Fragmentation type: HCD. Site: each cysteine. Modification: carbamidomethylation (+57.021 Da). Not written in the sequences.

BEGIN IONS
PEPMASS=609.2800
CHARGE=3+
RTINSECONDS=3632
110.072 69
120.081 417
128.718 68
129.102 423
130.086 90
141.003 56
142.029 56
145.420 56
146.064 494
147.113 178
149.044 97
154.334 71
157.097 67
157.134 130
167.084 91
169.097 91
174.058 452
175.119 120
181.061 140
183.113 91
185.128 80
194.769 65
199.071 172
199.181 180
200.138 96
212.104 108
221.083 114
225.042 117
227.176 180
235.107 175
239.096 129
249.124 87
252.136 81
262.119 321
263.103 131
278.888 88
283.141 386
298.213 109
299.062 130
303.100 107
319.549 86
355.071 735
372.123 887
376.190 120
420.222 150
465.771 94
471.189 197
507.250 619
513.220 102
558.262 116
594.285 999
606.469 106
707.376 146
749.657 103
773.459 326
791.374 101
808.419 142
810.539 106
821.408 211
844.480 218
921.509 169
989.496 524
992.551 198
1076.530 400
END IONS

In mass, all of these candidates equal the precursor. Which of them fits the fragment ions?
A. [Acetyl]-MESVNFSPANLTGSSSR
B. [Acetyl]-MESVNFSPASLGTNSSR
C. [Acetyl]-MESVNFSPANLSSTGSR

Candidate C. Matching b and y ions: 8 for A, 6 for B and 10 for C.

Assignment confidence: 90%
Peak identities: 594.285 y6, 372.123 b3-H2O, 507.250 y5, 989.496 y10, 146.064 a1, 174.058 b1, 120.081 immonium F, 1076.530 y11, 283.141 PAN internal, 262.119 NF internal, 821.408 y8, 471.189 b4-H2O, 235.107 FS internal, 420.222 y4, 707.376 y7, 175.119 y1, 303.100 b2, 169.097 PA internal